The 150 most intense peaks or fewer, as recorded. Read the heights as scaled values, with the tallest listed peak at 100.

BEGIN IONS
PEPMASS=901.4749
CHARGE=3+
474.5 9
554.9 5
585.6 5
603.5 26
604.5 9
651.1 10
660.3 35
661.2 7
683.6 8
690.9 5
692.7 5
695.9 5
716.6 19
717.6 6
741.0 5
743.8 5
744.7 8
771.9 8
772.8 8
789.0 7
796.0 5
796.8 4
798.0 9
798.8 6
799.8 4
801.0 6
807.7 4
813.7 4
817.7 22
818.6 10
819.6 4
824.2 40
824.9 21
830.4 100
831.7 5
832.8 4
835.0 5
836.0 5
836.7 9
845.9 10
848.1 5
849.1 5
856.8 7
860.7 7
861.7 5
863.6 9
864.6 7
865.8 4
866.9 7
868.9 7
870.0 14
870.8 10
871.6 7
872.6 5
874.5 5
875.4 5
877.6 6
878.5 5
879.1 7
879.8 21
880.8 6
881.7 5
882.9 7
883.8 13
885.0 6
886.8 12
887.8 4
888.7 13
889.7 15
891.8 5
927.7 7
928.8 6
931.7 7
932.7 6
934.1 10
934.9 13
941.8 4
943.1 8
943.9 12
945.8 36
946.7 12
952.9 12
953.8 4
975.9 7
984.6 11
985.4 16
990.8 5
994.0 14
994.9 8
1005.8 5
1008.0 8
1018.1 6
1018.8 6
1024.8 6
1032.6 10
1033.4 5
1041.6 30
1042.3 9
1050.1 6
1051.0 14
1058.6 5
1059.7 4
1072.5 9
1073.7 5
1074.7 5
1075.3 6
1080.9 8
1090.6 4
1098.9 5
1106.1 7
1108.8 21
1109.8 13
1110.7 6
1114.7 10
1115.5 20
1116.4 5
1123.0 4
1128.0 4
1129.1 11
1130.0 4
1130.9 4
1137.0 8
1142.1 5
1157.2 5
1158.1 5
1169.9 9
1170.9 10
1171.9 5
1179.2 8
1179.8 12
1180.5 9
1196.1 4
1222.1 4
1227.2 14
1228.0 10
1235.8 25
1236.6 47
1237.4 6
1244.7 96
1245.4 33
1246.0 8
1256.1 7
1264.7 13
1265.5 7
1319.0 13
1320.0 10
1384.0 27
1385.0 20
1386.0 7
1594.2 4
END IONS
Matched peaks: 945.8 = y9, 660.3 = y12²⁺, 1384.0 = b13, 603.5 = y5, 817.7 = y7, 1108.8 = y10, 1385.0 = b13 M+1, 716.6 = y6, 994.0 = b19²⁺, 1319.0 = y12, 888.7 = y8, 1109.8 = y10 M+1, 952.9 = y18²⁺, 946.7 = y9 M+1, 818.6 = y7 M+1, 1114.7 = b21²⁺, 651.1 = y12-H2O²⁺, 1320.0 = y12 M+1, 845.9 = y16²⁺, 604.5 = y5 M+1, 474.5 = y4, 927.7 = y9-H2O, 717.6 = y6 M+1, 1594.2 = b15
Peptide call: TIPLEIMVDGDKAPIYGATLEELGR picked at isotope +1 [uncertain]

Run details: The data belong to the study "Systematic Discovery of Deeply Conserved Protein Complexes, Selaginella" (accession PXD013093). The biological source of the sample is Selaginella moellendorffii. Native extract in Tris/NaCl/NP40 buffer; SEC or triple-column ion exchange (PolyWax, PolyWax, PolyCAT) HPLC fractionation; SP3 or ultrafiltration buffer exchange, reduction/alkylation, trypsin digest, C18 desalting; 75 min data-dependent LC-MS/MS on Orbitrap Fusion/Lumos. The peptides result from digestion with trypsin. Tandem mass spectra were obtained on Orbitrap Fusion Lumos. Fragment tolerance: 0.5 m/z.